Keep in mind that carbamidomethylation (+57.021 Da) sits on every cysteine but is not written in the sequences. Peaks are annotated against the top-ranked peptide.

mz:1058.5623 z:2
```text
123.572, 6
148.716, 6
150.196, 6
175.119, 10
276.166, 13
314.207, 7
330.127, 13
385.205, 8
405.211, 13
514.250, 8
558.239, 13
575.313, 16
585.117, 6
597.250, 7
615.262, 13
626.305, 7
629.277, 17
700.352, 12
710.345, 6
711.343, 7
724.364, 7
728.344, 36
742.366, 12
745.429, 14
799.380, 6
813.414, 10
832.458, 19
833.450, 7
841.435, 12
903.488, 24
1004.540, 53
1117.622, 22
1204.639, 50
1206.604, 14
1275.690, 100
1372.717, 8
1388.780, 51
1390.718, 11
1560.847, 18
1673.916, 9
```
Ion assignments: {"175.12": "y1 +R", "276.17": "y2 +T", "405.21": "y3 +E", "575.31": "y5 +AV", "745.43": "y7 +GI", "832.46": "y8 +S", "903.49": "y9 +A", "1004.54": "y10 +T", "1117.62": "y11 +L", "1204.64": "y12 +S", "1275.69": "y13 +A", "1388.78": "y14 +I", "1673.92": "y17 +DGL", "330.13": "b3 +VDD", "558.24": "b5 +LD", "615.26": "b6 +G", "728.34": "b7 +L", "841.44": "b8 +I", "597.25": "b6-H2O", "710.35": "b7-H2O", "700.35": "a7"}
Possible identities:
#1 VDDLDGLIASLTASGIAVETR 0.99
Mods: none; Formula: C90H154N24O34; Mass error: +1.9 ppm; Matched intensity: 75%; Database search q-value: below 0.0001

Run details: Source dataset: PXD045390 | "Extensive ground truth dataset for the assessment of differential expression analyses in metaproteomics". Proteins were proteolysed with trypsin. Setup: Orbitrap Exploris 480, HCD.